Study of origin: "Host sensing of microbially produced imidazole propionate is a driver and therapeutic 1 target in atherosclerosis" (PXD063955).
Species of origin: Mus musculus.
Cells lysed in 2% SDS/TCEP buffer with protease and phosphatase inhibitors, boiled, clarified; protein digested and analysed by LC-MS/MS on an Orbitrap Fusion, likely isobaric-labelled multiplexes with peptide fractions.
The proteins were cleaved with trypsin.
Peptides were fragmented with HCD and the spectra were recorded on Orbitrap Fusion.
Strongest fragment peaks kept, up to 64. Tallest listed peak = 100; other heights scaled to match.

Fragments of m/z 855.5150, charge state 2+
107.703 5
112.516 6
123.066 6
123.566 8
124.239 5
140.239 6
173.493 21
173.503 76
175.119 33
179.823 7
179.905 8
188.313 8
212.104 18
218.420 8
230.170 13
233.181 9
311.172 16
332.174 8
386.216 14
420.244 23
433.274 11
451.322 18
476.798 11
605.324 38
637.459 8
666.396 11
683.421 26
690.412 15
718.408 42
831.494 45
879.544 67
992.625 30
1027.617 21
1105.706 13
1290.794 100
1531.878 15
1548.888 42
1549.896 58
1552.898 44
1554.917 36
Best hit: [TMTpro]-DGQILPVPNVVVR
Assignment confidence: 99%
Alternatives: none
Chemical formula: C71[13C]7H133N19[15N]2O21 | Matched intensity: 52% | Cleavages seen: 6 of 12 | Species: Mus musculus | Measured neutral mass: 1709.015 Da | Order not fixed by the main ion series: G2-Q3, P6-V7, P8-V12
Fragment annotation:
ion	m/z
y1 +R	175.119
y6	683.421
y8 +PV	879.544
y9 +L	992.625
y10 +I	1105.706
y12 +GQ	1290.794
b1 +[TMTpro]-D	420.244
b3 +GQ	605.324
b4 +I	718.408
b5 +L	831.494
b7 +PV	1027.617
y6-NH3	666.396
a4	690.412
int(PN)	212.104
int(VPN)	311.172